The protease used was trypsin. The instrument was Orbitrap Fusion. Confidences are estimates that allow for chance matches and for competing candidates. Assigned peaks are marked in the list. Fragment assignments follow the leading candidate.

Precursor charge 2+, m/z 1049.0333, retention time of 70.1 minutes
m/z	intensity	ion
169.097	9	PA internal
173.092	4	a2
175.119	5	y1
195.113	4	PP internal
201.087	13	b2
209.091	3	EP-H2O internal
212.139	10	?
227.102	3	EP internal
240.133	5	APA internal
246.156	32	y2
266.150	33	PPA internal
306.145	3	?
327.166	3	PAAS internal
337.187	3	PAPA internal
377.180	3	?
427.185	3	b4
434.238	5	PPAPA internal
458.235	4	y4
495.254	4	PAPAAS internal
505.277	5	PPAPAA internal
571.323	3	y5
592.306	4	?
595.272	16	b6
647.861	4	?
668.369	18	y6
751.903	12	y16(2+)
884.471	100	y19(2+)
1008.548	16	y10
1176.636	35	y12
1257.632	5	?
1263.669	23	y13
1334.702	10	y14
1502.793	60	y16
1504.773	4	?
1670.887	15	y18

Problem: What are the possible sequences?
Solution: AEEPPAPAASPAPATAPLPDAR
Est. probability: 0.99

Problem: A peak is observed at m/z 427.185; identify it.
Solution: The peak at m/z 427.185 belongs to b4, i.e. the first 4 residues (AEEP), charge 1+.